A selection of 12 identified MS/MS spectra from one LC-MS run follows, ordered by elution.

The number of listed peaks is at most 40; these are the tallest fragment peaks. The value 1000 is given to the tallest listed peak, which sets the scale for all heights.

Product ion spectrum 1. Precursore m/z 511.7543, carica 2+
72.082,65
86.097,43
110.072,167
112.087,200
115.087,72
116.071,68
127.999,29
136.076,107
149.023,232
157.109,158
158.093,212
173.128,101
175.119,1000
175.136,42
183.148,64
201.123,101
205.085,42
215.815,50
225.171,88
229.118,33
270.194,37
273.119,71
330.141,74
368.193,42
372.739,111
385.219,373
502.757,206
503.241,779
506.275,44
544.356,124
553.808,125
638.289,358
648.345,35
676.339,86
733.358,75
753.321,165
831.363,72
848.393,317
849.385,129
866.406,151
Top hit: RIDGAYGDR
Assignment confidence: 0.99
PTMs: none
Molecular formula: C42H67N15O15
Theoretical neutral mass: 1021.4941 Da
Precursor mass error: -0.1 ppm
Intensity explained: 77%
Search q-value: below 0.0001
Measured neutral mass: 1021.494 Da
What each peak is:
* 175.119 = y1
* 503.241 = p-NH3^2
* 385.219 = b3
* 638.289 = y6
* 848.393 = b8
* 158.093 = y1-NH3
* 502.757 = p-H2O^2
* 112.087 = Imm-R-NH3
* 753.321 = y7
* 157.109 = y1-H2O
* 866.406 = y8
* 849.385 = y8-NH3
* 136.076 = Imm-Y
* 201.123 = internal-ID-CO
* 676.339 = b6
* 733.358 = b7
* 330.141 = y3-NH3
* 831.363 = b8-NH3
* 273.119 = y2-NH3
* 86.097 = Imm-L/I
* 368.193 = b3-NH3
* 270.194 = b2
* 648.345 = a6
* 229.118 = internal-ID

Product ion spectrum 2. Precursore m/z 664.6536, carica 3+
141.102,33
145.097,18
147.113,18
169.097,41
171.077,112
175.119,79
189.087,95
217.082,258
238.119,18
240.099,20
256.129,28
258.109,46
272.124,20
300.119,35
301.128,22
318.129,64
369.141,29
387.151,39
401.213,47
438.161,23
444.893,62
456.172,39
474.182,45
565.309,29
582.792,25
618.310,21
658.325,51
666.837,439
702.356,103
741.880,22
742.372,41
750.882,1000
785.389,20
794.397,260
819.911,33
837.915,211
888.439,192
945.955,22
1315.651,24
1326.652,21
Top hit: TDTSSPAPASSQAYARPER
Assignment confidence: 0.99
PTMs: none
Molecular formula: C82H130N26O32
Theoretical neutral mass: 1990.9344 Da
Precursor mass error: +2.3 ppm
Intensity explained: 87%
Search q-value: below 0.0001
Measured neutral mass: 1990.939 Da
What each peak is:
* 750.882 = y14^2
* 666.837 = y12^2
* 794.397 = y15^2
* 217.082 = b2
* 837.915 = y16^2
* 888.439 = y17^2
* 702.356 = y13^2
* 189.087 = a2
* 175.119 = y1
* 318.129 = b3
* 658.325 = y12-NH3^2
* 401.213 = y3
* 474.182 = b5-H2O
* 742.372 = y14-NH3^2
* 169.097 = internal-PA
* 387.151 = b4-H2O
* 300.119 = b3-H2O
* 141.102 = internal-PA-CO
* 256.129 = internal-SPA
* 582.792 = y10^2
* 1315.651 = y12-NH3
* 945.955 = y18^2
* 741.880 = y14-H2O^2
* 618.310 = y11^2
* 785.389 = y15-H2O^2
* 272.124 = internal-SSP
* 238.119 = internal-SPA-H2O

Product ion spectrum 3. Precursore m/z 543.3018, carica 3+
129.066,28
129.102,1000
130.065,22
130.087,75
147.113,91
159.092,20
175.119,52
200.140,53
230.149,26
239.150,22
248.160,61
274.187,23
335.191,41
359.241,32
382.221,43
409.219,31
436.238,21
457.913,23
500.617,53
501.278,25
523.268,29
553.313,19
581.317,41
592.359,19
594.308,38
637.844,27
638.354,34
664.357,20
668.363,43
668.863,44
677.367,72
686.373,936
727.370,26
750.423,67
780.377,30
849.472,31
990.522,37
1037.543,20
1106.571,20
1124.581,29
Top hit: GAKPQRPLWASTSTK
Assignment confidence: 0.99
PTMs: none
Molecular formula: C72H118N22O21
Theoretical neutral mass: 1626.8842 Da
Precursor mass error: -0.4 ppm
Intensity explained: 86%
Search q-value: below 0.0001
Measured neutral mass: 1626.884 Da
What each peak is:
* 129.102 = y1-H2O
* 686.373 = y12^2
* 147.113 = y1
* 130.087 = y1-NH3
* 677.367 = y12-H2O^2
* 750.423 = y13^2
* 248.160 = y2
* 200.140 = internal-AK
* 500.617 = y13^3
* 382.221 = internal-PQR
* 335.191 = y3
* 594.308 = y6
* 990.522 = y9
* 638.354 = b12-H2O^2
* 780.377 = y7
* 523.268 = y5
* 129.066 = b2
* 637.844 = y11^2
* 230.149 = y2-H2O
* 457.913 = y12^3
* 239.150 = b3-H2O
* 436.238 = y4
* 159.092 = y3-H2O^2
* 553.313 = b10^2
* 592.359 = internal-PQRPL

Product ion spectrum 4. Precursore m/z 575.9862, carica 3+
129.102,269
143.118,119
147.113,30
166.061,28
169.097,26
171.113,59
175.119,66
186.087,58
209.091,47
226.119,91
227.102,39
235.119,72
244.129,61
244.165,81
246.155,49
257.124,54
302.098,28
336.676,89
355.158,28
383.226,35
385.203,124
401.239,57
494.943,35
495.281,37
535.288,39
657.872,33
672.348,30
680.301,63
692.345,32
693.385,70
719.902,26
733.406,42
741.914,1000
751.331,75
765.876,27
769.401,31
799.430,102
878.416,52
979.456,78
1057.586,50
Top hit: KDPATRPTAQQLMLR
Assignment confidence: 0.90
PTMs: none
Molecular formula: C73H128N24O22S
Theoretical neutral mass: 1724.9356 Da
Precursor mass error: +0.7 ppm
Intensity explained: 51%
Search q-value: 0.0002
Measured neutral mass: 1724.937 Da
What each peak is:
* 741.914 = y13^2
* 799.430 = y14^2
* 226.119 = b2-H2O
* 693.385 = y12^2
* 175.119 = y1
* 244.129 = b2
* 257.124 = internal-QQ
* 1057.586 = y9
* 733.406 = y13-NH3^2
* 227.102 = b2-NH3
* 495.281 = y13^3 13C
* 494.943 = y13^3
* 657.872 = y11^2
* 169.097 = internal-PA

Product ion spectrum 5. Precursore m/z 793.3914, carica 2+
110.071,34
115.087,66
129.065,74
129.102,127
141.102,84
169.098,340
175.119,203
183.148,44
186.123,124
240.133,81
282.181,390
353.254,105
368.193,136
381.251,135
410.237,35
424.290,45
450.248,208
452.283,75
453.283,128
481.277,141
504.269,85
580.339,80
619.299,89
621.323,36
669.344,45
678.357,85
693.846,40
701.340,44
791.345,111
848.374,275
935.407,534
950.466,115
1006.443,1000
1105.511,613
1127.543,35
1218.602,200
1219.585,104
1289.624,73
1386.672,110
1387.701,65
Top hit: GAAPALVASGGDDETVR
Assignment confidence: 0.99
PTMs: none
Molecular formula: C65H108N20O26
Theoretical neutral mass: 1584.7744 Da
Precursor mass error: -3.9 ppm
Intensity explained: 79%
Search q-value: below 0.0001
Measured neutral mass: 1584.768 Da
What each peak is:
* 1006.443 = y10
* 1105.511 = y11
* 935.407 = y9
* 282.181 = internal-PAL
* 169.098 = internal-AP
* 848.374 = y8
* 175.119 = y1
* 1218.602 = y12
* 481.277 = b6
* 368.193 = b5
* 381.251 = internal-PALV
* 453.283 = a6
* 791.345 = y7
* 1386.672 = y14
* 619.299 = y5
* 504.269 = y4
* 141.102 = internal-AP-CO
* 240.133 = internal-AAP
* 580.339 = b7
* 452.283 = internal-PALVA
* 129.065 = b2
* 1289.624 = y13
* 693.846 = y14^2

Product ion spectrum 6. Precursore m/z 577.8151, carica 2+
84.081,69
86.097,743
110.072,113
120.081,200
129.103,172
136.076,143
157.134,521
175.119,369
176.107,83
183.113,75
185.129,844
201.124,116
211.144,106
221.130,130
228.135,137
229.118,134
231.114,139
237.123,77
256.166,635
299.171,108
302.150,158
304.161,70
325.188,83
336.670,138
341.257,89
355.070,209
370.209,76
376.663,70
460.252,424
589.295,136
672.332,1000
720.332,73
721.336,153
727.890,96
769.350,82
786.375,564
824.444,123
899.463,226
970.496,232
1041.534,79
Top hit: LAALNPDGVER
Assignment confidence: 0.90
PTMs: none
Molecular formula: C49H83N15O17
Theoretical neutral mass: 1153.6091 Da
Precursor mass error: +5.6 ppm
Intensity explained: 73%
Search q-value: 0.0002
Measured neutral mass: 1153.616 Da
What each peak is:
* 672.332 = y6
* 185.129 = b2
* 86.097 = Imm-L/I
* 256.166 = b3
* 786.375 = y7
* 157.134 = a2
* 460.252 = y4
* 175.119 = y1
* 970.496 = y9
* 899.463 = y8
* 336.670 = y6^2
* 228.135 = internal-LN
* 229.118 = internal-VE
* 201.124 = internal-VE-CO
* 299.171 = internal-ALN
* 325.188 = internal-LNP
* 769.350 = y7-NH3
* 1041.534 = y10
* 370.209 = internal-AALN
* 304.161 = y2

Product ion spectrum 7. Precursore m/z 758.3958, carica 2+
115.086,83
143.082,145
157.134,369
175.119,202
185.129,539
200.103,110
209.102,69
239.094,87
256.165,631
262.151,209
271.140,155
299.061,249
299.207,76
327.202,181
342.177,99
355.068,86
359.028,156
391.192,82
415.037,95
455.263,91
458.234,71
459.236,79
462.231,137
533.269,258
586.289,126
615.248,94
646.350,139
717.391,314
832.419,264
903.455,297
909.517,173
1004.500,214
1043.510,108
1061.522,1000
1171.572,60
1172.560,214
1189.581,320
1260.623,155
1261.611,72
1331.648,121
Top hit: AIAAQGTADALAAESR
Assignment confidence: 0.90
PTMs: none
Molecular formula: C62H106N20O24
Theoretical neutral mass: 1514.7689 Da
Precursor mass error: +5.4 ppm
Intensity explained: 83%
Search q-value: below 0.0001
Measured neutral mass: 1514.777 Da
What each peak is:
* 1061.522 = y11
* 256.165 = b3
* 185.129 = b2
* 157.134 = a2
* 1189.581 = y12
* 717.391 = y7
* 903.455 = y9
* 832.419 = y8
* 533.269 = y5
* 1004.500 = y10
* 1172.560 = y12-NH3
* 262.151 = y2
* 175.119 = y1
* 327.202 = b4
* 271.140 = internal-AAQ
* 1260.623 = y13
* 143.082 = internal-AA
* 646.350 = y6
* 462.231 = y4
* 586.289 = y12-H2O^2
* 1331.648 = y14
* 200.103 = internal-AQ
* 1043.510 = y11-H2O
* 455.263 = b5
* 115.086 = internal-AA-CO
* 391.192 = y3
* 299.207 = a4
* 1171.572 = y12-H2O

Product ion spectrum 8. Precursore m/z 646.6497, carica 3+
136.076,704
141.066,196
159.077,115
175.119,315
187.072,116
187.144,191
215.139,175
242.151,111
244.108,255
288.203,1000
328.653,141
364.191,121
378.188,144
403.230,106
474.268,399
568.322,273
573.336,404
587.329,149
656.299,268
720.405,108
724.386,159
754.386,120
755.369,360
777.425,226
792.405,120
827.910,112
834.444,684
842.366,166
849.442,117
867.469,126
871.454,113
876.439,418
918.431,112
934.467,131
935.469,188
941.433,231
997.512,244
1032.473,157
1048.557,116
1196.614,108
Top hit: ADPASRDEVYGGFVADLR
Assignment confidence: 0.99
PTMs: none
Molecular formula: C84H128N24O29
Theoretical neutral mass: 1936.9279 Da
Precursor mass error: -0.3 ppm
Intensity explained: 60%
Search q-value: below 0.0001
Measured neutral mass: 1936.927 Da
What each peak is:
* 288.203 = y2
* 136.076 = Imm-Y
* 834.444 = y8
* 876.439 = y16^2
* 573.336 = y5
* 474.268 = y4
* 175.119 = y1
* 656.299 = internal-PASRDE
* 997.512 = y9
* 941.433 = b9
* 777.425 = y7
* 842.366 = b8
* 187.072 = b2
* 159.077 = a2
* 827.910 = y15^2
* 720.405 = y6
* 403.230 = y3

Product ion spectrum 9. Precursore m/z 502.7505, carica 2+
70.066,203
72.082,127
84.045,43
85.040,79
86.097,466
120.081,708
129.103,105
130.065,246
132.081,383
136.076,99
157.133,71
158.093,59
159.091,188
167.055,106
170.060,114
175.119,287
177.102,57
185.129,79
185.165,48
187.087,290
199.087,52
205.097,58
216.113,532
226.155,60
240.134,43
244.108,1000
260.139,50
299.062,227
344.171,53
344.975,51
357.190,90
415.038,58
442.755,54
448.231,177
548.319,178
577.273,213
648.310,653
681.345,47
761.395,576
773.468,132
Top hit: GWLAESWR
Assignment confidence: 0.99
PTMs: none
Molecular formula: C47H65N13O12
Theoretical neutral mass: 1003.4876 Da
Precursor mass error: -1.1 ppm
Intensity explained: 56%
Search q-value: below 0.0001
Measured neutral mass: 1003.486 Da
What each peak is:
* 244.108 = b2
* 648.310 = y5
* 761.395 = y6
* 216.113 = a2
* 86.097 = Imm-L/I
* 175.119 = y1
* 577.273 = y4
* 159.091 = Imm-W
* 448.231 = y3
* 357.190 = b3
* 185.129 = internal-LA
* 157.133 = internal-LA-CO
* 158.093 = y1-NH3
* 344.171 = y2-NH3
* 84.045 = Imm-E-H2O

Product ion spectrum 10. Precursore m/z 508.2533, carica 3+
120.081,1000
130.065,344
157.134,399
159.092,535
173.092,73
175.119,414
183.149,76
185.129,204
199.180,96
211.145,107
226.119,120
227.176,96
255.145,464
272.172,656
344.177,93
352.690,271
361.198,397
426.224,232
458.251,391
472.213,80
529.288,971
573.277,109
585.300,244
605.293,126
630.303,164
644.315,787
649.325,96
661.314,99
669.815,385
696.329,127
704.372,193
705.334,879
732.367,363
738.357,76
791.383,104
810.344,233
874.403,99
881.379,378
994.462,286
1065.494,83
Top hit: LAERDFFDAWPR
Assignment confidence: 0.99
PTMs: none
Molecular formula: C71H99N19O19
Theoretical neutral mass: 1521.7365 Da
Precursor mass error: +1.1 ppm
Intensity explained: 73%
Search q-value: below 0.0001
Measured neutral mass: 1521.738 Da
What each peak is:
* 120.081 = Imm-F
* 529.288 = y4
* 705.334 = y11^2
* 644.315 = y5
* 272.172 = y2
* 159.092 = Imm-W
* 255.145 = y2-NH3
* 175.119 = y1
* 157.134 = a2
* 458.251 = y3
* 669.815 = y10^2
* 732.367 = b6
* 994.462 = b8
* 585.300 = b5
* 185.129 = b2
* 704.372 = a6
* 696.329 = y11-H2O^2
* 605.293 = y9^2
* 791.383 = y6
* 1065.494 = b9
* 472.213 = internal-AERD

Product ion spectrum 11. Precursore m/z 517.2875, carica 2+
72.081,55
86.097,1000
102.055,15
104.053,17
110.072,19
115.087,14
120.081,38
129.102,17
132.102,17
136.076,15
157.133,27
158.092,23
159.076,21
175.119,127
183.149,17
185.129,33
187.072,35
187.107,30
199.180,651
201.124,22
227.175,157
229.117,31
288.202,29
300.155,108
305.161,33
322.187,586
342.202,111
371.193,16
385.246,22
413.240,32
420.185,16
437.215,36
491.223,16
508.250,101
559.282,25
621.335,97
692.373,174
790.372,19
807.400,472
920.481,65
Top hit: LLDALADFR
Assignment confidence: 0.99
PTMs: none
Molecular formula: C47H76N12O14
Theoretical neutral mass: 1032.5604 Da
Precursor mass error: +0.1 ppm
Intensity explained: 94%
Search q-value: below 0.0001
Measured neutral mass: 1032.560 Da
What each peak is:
* 86.097 = Imm-L/I
* 199.180 = a2
* 322.187 = y2
* 807.400 = y7
* 692.373 = y6
* 227.175 = b2
* 175.119 = y1
* 342.202 = b3
* 300.155 = internal-LDA
* 508.250 = y4
* 621.335 = y5
* 920.481 = y8
* 120.081 = Imm-F
* 437.215 = y3
* 187.072 = internal-DA
* 305.161 = y2-NH3
* 185.129 = internal-AL
* 413.240 = b4
* 229.117 = internal-LD
* 157.133 = internal-AL-CO
* 158.092 = y1-NH3
* 201.124 = internal-LD-CO
* 385.246 = a4
* 159.076 = internal-DA-CO
* 790.372 = y7-NH3
* 491.223 = y4-NH3
* 371.193 = internal-DALA
* 420.185 = y3-NH3

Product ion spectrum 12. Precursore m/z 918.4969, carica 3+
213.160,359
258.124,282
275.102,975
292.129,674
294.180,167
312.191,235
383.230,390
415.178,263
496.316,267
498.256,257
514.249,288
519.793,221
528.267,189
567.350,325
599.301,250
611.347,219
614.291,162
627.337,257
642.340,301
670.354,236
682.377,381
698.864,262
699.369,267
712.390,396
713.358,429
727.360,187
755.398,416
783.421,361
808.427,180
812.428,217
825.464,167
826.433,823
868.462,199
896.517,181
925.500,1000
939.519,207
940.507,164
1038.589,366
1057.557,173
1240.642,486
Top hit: IVDGELGAAVLSDVGAVLTDPTLALAWS
Assignment confidence: 0.90
PTMs: none
Molecular formula: C124H201N29O41
Theoretical neutral mass: 2752.4535 Da
Precursor mass error: +5.6 ppm
Intensity explained: 47%
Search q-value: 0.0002
Measured neutral mass: 2752.469 Da
What each peak is:
* 925.500 = b10
* 826.433 = b9
* 292.129 = y2
* 1240.642 = b13
* 755.398 = b8
* 383.230 = internal-PTLA
* 1038.589 = b11
* 213.160 = b2
* 567.350 = internal-PTLALA
* 514.249 = b5
* 496.316 = internal-PTLAL
* 627.337 = b6
* 312.191 = internal-PTL
* 808.427 = b9-H2O
* 294.180 = internal-PTL-H2O

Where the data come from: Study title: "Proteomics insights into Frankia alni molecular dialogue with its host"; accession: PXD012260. The sample was prepared from Frankia alni ACN14a. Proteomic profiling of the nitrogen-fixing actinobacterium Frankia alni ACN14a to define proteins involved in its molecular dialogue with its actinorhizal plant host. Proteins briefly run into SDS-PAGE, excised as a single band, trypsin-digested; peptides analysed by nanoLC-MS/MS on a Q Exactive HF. Experimental condition: strain: ACN14a. Protein digestion was performed with trypsin.